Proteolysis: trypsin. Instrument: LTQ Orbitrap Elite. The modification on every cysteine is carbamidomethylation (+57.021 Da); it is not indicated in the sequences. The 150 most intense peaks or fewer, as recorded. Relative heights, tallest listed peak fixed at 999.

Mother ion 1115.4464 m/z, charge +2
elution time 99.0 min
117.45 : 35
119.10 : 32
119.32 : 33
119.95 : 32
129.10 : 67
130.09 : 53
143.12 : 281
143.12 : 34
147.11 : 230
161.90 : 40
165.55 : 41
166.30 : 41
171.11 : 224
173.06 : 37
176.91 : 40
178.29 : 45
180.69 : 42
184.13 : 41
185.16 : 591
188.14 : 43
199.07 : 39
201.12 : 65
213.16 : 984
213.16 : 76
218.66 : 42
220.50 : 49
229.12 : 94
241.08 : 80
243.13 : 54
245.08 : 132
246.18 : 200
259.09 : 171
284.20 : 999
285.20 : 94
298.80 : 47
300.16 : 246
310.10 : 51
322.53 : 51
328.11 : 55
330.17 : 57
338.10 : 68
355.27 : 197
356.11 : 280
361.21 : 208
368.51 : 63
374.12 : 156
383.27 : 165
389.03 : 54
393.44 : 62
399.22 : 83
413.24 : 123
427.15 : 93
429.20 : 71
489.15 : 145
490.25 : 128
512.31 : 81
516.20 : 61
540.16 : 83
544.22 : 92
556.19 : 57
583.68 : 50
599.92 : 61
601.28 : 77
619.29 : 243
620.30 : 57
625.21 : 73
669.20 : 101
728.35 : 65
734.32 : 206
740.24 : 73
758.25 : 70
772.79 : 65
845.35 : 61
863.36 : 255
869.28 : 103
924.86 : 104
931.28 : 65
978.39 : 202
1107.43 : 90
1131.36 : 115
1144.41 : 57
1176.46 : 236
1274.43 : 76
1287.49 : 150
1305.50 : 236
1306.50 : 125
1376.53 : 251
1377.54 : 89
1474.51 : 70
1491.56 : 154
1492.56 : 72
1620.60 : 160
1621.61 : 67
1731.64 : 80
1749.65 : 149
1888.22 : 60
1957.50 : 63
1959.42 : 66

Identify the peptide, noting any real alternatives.
* LVAVEEDAES[+79.9663]EDEDEEDVK (prob. 99%)

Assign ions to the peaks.
y1-H2O 129.10, y1-NH3 130.09, int. VA-CO 143.12, y1 147.11, int. VA 171.11, a2 185.16, int. VE-CO 201.12, b2 213.16, int. VE 229.12, int. EE-H2O 241.08, int. ED 245.08, y2 246.18, int. EE 259.09, b3 284.20, b3 M+1 285.20, int. AVE 300.16, a4 355.27, int. EED-H2O 356.11, y3 361.21, int. EED 374.12, b4 383.27, int. VAVE 399.22, int. AVEE 429.20, int. EDED 489.15, y4 490.25, b5 512.31, y5-H2O 601.28, y5 619.29, y5 M+1 620.30, y6 734.32, y7-H2O 845.35, y7 863.36, y16-H3PO4^2 924.86, y8 978.39, y9 1107.43, y10-H3PO4 1176.46, y10 1274.43, y11-H3PO4 1305.50, y11-H3PO4 M+1 1306.50, y12-H3PO4 1376.53, y12-H3PO4 M+1 1377.54, y12 1474.51, y13-H3PO4 1491.56, y13-H3PO4 M+1 1492.56, y14-H3PO4 1620.60, y14-H3PO4 M+1 1621.61, y15-H3PO4 1749.65

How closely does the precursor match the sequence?
The calculated m/z equals 1115.4439; accordingly, the error equals +2.2 ppm.

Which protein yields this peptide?
Nucleophosmin (Npm1, Q61937), residues 116 to 134.